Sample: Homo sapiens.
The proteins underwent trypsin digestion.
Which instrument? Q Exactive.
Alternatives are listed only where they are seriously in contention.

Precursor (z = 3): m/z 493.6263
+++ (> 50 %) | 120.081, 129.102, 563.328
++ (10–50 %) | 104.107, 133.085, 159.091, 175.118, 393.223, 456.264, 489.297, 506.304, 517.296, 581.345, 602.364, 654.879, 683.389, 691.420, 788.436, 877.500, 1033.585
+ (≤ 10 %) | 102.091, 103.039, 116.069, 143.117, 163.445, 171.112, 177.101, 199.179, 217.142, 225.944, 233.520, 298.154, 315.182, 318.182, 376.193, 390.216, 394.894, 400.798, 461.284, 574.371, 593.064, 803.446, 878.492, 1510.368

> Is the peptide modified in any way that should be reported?
The answer is no.

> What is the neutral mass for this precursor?
The value is 1477.857 Da, the product of (m/z − 1.00728) and 3.

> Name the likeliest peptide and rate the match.
LGFKGVWKGLFAR
How sure: high

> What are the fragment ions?
Imm-F: 120.081
a2: 143.117
Imm-W: 159.091
b2: 171.112
y1: 175.118
internal WK: 315.182
b3: 318.182
y3-NH3: 376.193
y3: 393.223
y4: 506.304
y9++: 517.296
y5: 563.328
a6: 574.371
y10++: 581.345
b6: 602.364
y11++: 654.879
y12++: 683.389
y6: 691.420
b7: 788.436
y7: 877.500
y9: 1033.585

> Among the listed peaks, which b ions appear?
b2, b3, b6 and b7.